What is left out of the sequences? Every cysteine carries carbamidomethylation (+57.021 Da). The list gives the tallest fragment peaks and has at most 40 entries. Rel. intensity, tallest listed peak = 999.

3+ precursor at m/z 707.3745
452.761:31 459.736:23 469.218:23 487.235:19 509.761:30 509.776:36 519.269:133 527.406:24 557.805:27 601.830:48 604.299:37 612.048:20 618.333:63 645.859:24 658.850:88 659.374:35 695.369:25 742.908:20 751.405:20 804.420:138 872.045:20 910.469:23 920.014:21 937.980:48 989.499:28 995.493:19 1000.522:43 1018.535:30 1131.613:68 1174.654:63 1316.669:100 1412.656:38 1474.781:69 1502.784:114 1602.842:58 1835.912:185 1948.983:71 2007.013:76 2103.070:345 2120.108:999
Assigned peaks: 459.74 (y7(2+)), 509.78 (b10(2+)), 519.27 (y4), 557.81 (b11-NH3(2+)), 601.83 (b12(2+)), 618.33 (y5), 658.85 (b13(2+)), 751.41 (y13(2+)), 804.42 (y6), 937.98 (b17(2+)), 989.50 (y8), 995.49 (y18-NH3(2+)), 1000.52 (b10-H2O), 1018.54 (b10), 1131.61 (b11), 1474.78 (a14), 1502.78 (b14), 2007.01 (y18), 2120.11 (prec)
Proposed peptides:
  LGLDGYRGVSLANWVCLAR [very strong]
Theoretical neutral mass: 2119.0997 Da
Precursor mass error: +0.9 ppm
Matched intensity: 63%
Cleavages seen: 9 of 18
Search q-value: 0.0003
Observed mass: 2119.102 Da
Residues whose order the peaks leave open: G2-Y6, R7-S10, C16-L17, A18-R19

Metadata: The biological material was derived from Bos taurus. Recorded for this sample: material: feces; setting: rewilded free-ranging herd, forest and coastal foraging; extract: microbial cell protein, in-gel tryptic digest. The sample was digested using trypsin. The instrument was timsTOF Pro.